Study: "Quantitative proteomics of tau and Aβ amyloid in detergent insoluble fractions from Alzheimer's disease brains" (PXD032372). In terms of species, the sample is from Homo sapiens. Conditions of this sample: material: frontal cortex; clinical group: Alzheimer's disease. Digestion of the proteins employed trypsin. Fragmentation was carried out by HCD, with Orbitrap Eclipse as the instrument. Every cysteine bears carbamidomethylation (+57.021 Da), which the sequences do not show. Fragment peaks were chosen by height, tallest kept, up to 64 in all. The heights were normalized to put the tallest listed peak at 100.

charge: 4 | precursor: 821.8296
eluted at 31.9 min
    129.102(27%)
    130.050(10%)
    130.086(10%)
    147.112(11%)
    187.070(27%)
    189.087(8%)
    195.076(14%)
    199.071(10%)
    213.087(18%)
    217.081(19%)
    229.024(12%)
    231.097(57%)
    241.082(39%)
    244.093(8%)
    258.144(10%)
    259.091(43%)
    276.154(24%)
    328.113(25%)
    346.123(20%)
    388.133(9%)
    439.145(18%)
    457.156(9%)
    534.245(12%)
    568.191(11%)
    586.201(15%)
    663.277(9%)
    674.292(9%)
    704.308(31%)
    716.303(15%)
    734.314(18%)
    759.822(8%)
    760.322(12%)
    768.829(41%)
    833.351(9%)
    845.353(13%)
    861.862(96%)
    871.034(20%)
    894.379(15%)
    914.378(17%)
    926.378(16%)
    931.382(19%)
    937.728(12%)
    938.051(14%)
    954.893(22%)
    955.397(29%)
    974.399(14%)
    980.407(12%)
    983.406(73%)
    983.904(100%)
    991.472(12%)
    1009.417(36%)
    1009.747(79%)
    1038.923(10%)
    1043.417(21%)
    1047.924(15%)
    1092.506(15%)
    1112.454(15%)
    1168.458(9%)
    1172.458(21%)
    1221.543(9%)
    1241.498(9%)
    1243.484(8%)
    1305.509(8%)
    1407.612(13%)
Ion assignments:
y1-H2O	129.10
y1-NH3	130.09
y1	147.11
int. EG	187.07
int. ES-CO	189.09
int. ES-H2O	199.07
int. ES	217.08
a2	231.10
b2-H2O	241.08
int. EGG	244.09
y2-H2O	258.14
b2	259.09
y2	276.15
b3-H2O	328.11
b3	346.12
int. EEE	388.13
b4-H2O	457.16
y4	534.25
b5-H2O	586.20
y5	663.28
y12 2+	704.31
y6-H2O	716.30
y6	734.31
y13-H2O 2+	759.82
y13-NH3 2+	760.32
y13 2+	768.83
y14 2+	833.35
y7-H2O	845.35
y15 2+	861.86
y24 3+	894.38
b8-H2O	914.38
y16 2+	926.38
y17 2+	954.89
y17 2+ iso1	955.40
y18-H2O 2+	974.40
y26 3+	980.41
y18 2+	983.41
y18 2+ iso1	983.90
y8	991.47
y27 3+	1009.42
y27 3+ iso1	1009.75
y19-H2O 2+	1038.92
b9-H2O	1043.42
y19 2+	1047.92
y9	1092.51
y20 2+	1112.45
y21-NH3 2+	1168.46
b10-H2O	1172.46
y10	1221.54
y22 2+	1241.50
y12	1407.61
ID: EESEEAKEEEEGGEGEEGEETKEAEEEEK
Certainty: 0.99
Modified residues: none; Precursor mass error: -3.8 ppm; Matched intensity: 88%; Backbone bonds with an ion: 21 of 28; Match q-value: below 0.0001; Source protein: Neurofilament light polypeptide (NEFL, P07196); Neutral mass: 3283.289 Da